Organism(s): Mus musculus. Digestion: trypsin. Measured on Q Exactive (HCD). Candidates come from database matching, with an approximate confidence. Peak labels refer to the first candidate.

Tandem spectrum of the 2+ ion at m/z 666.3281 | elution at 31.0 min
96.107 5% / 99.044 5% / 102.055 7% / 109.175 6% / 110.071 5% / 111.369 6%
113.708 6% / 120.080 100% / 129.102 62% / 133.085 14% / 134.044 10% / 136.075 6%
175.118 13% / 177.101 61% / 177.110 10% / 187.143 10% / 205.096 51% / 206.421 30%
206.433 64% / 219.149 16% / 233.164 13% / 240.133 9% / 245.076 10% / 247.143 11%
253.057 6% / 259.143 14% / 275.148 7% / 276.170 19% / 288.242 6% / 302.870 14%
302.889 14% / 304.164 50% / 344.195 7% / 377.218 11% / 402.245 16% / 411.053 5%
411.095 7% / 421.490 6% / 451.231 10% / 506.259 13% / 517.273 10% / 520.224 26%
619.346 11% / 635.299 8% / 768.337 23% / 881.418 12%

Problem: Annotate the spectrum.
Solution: y1 +D at 134.04, y4 +KEE at 520.22, y6 +TF at 768.34, y7 +I at 881.42, b2 +GF at 205.10, b3 +V at 304.16, b4 +F at 451.23, y2-H2O at 245.08, a2 at 177.10, a3 at 276.17, internal-FV-CO at 219.15, internal-FV at 247.14, internal-TFK at 377.22, internal-TFKE at 506.26, imm E at 102.06, imm F at 120.08

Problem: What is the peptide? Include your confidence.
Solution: GFVFITFKEED - confident, 99%